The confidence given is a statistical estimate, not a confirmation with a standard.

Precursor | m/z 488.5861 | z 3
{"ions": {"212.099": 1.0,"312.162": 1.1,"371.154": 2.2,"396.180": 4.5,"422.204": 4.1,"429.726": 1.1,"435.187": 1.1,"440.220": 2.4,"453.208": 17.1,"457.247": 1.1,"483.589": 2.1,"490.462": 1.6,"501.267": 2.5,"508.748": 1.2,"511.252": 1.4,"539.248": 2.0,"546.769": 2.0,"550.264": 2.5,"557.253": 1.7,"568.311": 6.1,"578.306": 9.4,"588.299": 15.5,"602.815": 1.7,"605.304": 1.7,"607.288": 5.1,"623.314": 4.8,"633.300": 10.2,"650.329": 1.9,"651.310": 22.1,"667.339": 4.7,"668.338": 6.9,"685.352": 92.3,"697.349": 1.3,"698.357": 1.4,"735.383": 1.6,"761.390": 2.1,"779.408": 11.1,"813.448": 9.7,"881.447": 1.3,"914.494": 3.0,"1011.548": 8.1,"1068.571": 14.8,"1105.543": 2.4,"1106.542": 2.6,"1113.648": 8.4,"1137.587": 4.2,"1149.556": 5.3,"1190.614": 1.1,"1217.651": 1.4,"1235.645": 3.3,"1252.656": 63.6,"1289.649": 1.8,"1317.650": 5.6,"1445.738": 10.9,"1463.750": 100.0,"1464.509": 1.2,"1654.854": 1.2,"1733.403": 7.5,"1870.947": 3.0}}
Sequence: QT[-18.0106]PSGPTKPSEGPAK - 85%
Theoretical neutral mass: 1462.7416 Da; Explained intensity: 83%; Bond coverage: 12 of 14; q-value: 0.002; Protein's organism: Homo sapiens; Precursor neutral mass: 1462.736 Da
Assignments: 501.267 y5; 588.299 y6; 685.352 y7; 813.448 y8; 914.494 y9; 1011.548 y10; 1068.571 y11; 578.306 y12(2+); 1252.656 y13; 453.208 b5; 550.264 b6; 651.310 b7; 779.408 b8; 546.769 b11(2+); 1149.556 b12; 1317.650 b14; 667.339 y7-H2O; 1137.587 y12-H2O; 633.300 b7-H2O; 761.390 b8-H2O; 429.726 b9-H2O(2+); 623.314 a7; 1289.649 a14; 1463.750 p; 371.154 internal PSEG; 539.248 internal PSEGPA; 568.311 internal PSGPTK

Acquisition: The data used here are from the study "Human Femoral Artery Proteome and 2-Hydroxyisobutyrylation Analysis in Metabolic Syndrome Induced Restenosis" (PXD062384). Taxonomy: Homo sapiens. Enzyme: trypsin. Instrument used: timsTOF Pro. Peaks come from MaxQuant's processed lists, in which most multiply charged fragments are given as 1+.